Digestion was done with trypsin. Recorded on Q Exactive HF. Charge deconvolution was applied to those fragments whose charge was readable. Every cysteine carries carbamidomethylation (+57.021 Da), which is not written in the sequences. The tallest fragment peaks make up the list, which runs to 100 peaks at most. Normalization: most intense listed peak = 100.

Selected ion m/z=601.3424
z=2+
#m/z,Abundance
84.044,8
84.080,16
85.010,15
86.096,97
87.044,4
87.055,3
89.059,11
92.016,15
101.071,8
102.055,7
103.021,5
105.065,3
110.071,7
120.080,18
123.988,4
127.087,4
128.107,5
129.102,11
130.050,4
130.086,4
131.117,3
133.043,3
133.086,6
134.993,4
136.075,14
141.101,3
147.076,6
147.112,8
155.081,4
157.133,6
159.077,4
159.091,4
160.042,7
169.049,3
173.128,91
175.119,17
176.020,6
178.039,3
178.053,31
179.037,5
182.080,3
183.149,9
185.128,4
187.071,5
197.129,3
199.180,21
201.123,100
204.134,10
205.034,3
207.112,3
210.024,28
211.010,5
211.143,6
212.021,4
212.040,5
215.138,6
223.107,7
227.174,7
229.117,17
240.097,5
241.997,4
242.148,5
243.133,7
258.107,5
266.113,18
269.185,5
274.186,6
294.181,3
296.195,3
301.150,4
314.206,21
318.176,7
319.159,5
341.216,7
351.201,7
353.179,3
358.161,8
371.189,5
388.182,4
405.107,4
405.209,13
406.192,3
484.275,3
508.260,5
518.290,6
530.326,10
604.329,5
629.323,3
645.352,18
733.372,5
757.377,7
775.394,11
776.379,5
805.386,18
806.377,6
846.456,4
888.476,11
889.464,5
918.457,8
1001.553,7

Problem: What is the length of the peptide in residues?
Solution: It has 11 residues.

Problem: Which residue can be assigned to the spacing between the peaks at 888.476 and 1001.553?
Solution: The gap comes to 113.077. The residue that fits is leucine or isoleucine (L/I), residue mass 113.084.

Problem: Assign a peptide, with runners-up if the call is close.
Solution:
1. SIIIEQLSNGK, 99%

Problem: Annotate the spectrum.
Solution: imm(E-H2O) at 84.04, imm(K-NH3) at 84.08, imm(L/I) at 86.10, imm(N) at 87.06, imm(Q) at 101.07, imm(E) at 102.06, y1-H2O+ at 129.10, y1-NH3+ at 130.09, y1+ at 147.11, a2+ at 173.13, internal-II-CO at 199.18, b2+ at 201.12, y2+ at 204.13, internal-IE-CO at 215.14, internal-II at 227.17, internal-EQ-H2O at 240.10, internal-QL at 242.15, internal-IE at 243.13, internal-EQ at 258.11, b3-H2O+ at 296.20, y3-NH3+ at 301.15, b3+ at 314.21, y3+ at 318.18, internal-IEQ-H2O at 353.18, internal-IEQ at 371.19, y4-NH3+ at 388.18, y4+ at 405.21, internal-IIEQ at 484.28, y5+ at 518.29, y6-NH3+ at 629.32, y7-H2O+ at 757.38, y7+ at 775.39, y8+ at 888.48, y9+ at 1001.55

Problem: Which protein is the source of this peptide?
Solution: Dolichyl-diphosphooligosaccharide--protein glycosyltransferase 48 kDa subunit (Ddost, O54734), residues 319 to 329.

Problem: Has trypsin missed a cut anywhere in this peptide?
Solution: Missed sites: 0.

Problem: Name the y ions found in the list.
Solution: y1, y2, y3, y4, y5, y7, y8 and y9.